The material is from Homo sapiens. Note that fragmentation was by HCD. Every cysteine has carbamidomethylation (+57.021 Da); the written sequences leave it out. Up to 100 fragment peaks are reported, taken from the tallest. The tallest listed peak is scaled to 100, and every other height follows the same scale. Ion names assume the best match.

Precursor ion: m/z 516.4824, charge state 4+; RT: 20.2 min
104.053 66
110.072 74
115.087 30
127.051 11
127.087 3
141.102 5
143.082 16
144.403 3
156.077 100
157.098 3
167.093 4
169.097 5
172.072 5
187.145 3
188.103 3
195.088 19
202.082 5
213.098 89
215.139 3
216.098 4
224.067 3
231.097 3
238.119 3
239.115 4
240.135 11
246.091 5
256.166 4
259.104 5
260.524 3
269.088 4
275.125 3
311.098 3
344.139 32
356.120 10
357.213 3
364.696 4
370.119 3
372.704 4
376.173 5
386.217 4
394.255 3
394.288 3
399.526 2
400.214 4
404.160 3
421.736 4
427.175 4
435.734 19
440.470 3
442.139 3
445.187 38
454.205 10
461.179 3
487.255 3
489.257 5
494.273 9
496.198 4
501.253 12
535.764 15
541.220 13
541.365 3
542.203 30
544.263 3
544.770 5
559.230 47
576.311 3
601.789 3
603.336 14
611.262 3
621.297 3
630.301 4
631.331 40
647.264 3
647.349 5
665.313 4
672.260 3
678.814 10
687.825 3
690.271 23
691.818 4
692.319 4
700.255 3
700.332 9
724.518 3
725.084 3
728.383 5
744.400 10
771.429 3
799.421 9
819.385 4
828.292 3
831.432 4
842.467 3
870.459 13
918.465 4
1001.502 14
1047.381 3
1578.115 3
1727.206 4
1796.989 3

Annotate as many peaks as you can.
- 104.053: immonium M
- 110.072: immonium H
- 115.087: a2
- 141.102: int PA-CO
- 143.082: b2
- 156.077: y1
- 169.097: int PA
- 172.072: int NG
- 187.145: int LT-CO
- 188.103: int NT-CO
- 195.088: y2-H2O
- 202.082: int SN
- 213.098: y2
- 215.139: int LT
- 216.098: int NT
- 239.115: int TH
- 240.135: int PAA
- 246.091: int NM
- 256.166: b3
- 259.104: int SNG
- 275.125: int HH
- 344.139: y3
- 357.213: b4
- 364.696: b7(2+)
- 376.173: int THH
- 400.214: b8(2+)
- 404.160: int AMSN
- 427.175: y4-H2O
- 435.734: b9(2+)
- 445.187: y4
- 461.179: int NMNT
- 489.257: int LTHH
- 494.273: b5
- 501.253: b10(2+)
- 535.764: b11-H2O(2+)
- 541.220: y5-H2O
- 542.203: y5-NH3
- 544.770: b11(2+)
- 559.230: y5
- 601.789: b12(2+)
- 603.336: a6
- 621.297: b13-H2O(2+)
- 630.301: b13(2+)
- 631.331: b6
- 672.260: y6-H2O
- 678.814: b14-NH3(2+)
- 690.271: y6
- 728.383: b7
- 771.429: a8
- 799.421: b8
- 842.467: a9
- 870.459: b9
- 1001.502: b10

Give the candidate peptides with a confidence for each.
{"AALTHHPAAMSNGNMNTMGH": 0.99}

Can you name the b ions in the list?
b2, b3, b4, b5, b6, b7, b8, b9, b10, b11, b12 and b13.

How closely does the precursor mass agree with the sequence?
The calculated m/z is 516.4806, so the error is +3.6 ppm.

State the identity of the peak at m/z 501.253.
m/z 501.253 is b10(2+): the first 10 residues (AALTHHPAAM), charge 2+.